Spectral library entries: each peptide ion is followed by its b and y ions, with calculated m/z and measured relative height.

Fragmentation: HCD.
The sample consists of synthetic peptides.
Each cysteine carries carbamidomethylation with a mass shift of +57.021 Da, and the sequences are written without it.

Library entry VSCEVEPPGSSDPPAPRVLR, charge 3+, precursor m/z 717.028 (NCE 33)
m/z: 905.568; intensity: 50; id: y8
m/z: 901.973; intensity: 3; id: y17++
m/z: 837.452; intensity: 6; id: y16++
m/z: 787.918; intensity: 11; id: y15++
m/z: 723.397; intensity: 59; id: y14++
m/z: 674.870; intensity: 7; id: y13++
m/z: 626.344; intensity: 2; id: y12++
m/z: 575.249; intensity: 3; id: b5
m/z: 476.181; intensity: 12; id: b4
m/z: 453.288; intensity: 100; id: y8++
m/z: 347.138; intensity: 2; id: b3
m/z: 187.108; intensity: 2; id: b2
m/z: 175.119; intensity: 4; id: y1

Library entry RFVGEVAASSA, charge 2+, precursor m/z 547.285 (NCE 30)
m/z: 1004.516; intensity: 2; id: b10
m/z: 917.484; intensity: 58; id: b9
m/z: 830.452; intensity: 100; id: b8
m/z: 759.415; intensity: 89; id: b7
m/z: 688.378; intensity: 71; id: b6
m/z: 589.309; intensity: 36; id: b5
m/z: 459.246; intensity: 10; id: b9++
m/z: 415.730; intensity: 19; id: b8++
m/z: 406.193; intensity: 2; id: y5
m/z: 403.245; intensity: 5; id: b3
m/z: 380.211; intensity: 63; id: b7++
m/z: 344.692; intensity: 17; id: b6++
m/z: 335.156; intensity: 5; id: y4
m/z: 304.177; intensity: 2; id: b2
m/z: 264.119; intensity: 24; id: y3
m/z: 177.087; intensity: 73; id: y2

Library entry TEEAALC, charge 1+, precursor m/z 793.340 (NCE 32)
m/z: 615.298; intensity: 13; id: b6
m/z: 502.214; intensity: 65; id: b5
m/z: 431.177; intensity: 64; id: b4
m/z: 363.170; intensity: 18; id: y3
m/z: 360.140; intensity: 91; id: b3
m/z: 292.133; intensity: 80; id: y2
m/z: 231.098; intensity: 77; id: b2
m/z: 179.048; intensity: 100; id: y1